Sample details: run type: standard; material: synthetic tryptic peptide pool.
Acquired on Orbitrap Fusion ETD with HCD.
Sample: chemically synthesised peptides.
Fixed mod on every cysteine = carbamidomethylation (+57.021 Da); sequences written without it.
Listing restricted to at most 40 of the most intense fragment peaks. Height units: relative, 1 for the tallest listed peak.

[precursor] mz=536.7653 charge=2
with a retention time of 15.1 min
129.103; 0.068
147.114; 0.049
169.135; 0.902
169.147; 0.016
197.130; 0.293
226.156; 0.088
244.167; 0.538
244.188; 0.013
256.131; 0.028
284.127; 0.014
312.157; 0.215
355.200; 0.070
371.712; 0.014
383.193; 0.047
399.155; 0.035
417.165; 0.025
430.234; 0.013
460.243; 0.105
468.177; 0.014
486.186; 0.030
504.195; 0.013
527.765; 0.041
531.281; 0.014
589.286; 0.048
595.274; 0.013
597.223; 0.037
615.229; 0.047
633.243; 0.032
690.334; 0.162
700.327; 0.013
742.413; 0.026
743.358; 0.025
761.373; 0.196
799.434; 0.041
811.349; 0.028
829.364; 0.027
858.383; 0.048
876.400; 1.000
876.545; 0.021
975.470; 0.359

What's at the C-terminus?
Residue: lysine (K).

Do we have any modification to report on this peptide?
No modification to report.

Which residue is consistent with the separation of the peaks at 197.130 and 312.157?
The residue mass of aspartate (D) is 115.027, which matches the gap of 115.027.

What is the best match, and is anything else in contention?
PVDATESEPK
Conf.: 99%

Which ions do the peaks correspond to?
876.400 y8 | 169.135 a2 | 244.167 y2 | 975.470 y9 | 197.130 b2 | 312.157 b3 | 761.373 y7 | 690.334 y6 | 460.243 y4 | 226.156 y2-H2O | 355.200 y3-H2O | 129.103 y1-H2O | 147.114 y1 | 589.286 y5 | 858.383 y8-H2O | 383.193 b4 | 811.349 b8-H2O | 829.364 b8 | 743.358 y7-H2O | 417.165 int. DATE | 595.274 b6-H2O

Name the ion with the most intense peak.
The signal at m/z 876.400 corresponds to y8, namely the last 8 residues (DATESEPK), charge 1+.

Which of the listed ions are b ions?
b2, b3, b4 and b8.